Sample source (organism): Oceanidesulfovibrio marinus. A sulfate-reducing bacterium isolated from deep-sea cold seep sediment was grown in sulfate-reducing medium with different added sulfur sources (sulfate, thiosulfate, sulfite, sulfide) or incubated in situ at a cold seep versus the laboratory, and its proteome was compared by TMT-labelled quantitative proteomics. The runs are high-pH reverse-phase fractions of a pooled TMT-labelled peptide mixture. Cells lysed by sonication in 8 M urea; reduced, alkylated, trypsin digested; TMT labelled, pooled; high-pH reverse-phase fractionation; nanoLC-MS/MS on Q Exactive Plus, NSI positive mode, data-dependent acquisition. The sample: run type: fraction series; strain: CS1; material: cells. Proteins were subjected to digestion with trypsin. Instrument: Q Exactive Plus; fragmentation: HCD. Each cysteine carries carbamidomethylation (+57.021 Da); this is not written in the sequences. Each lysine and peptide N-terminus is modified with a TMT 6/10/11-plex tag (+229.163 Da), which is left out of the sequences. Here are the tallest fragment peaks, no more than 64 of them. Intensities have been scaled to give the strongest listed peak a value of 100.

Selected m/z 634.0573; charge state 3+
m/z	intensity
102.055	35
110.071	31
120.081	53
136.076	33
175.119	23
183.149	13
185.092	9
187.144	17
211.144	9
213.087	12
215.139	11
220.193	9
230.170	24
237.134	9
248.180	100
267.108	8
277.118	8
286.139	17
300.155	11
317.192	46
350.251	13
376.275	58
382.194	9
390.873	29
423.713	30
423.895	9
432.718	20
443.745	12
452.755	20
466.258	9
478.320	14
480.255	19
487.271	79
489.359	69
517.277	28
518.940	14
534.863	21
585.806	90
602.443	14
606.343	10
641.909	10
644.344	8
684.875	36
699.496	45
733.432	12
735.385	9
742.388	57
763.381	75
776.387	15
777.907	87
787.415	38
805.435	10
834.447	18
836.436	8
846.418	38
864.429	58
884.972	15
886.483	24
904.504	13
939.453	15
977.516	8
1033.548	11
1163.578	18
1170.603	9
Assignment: TIDGGNVLTTPILK - 90%
PTMs: only the fixed ones; Formula: C80[13C]8H152N18[15N]2O25; Intensity explained: 17%; Cleavages seen: 6 of 13; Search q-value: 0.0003; Organism: Oceanidesulfovibrio marinus
What each peak is:
489.359: y2
376.275: y1
699.496: y4
787.415: b6
230.170: tag ion
886.483: b7
602.443: y3
350.251: y4++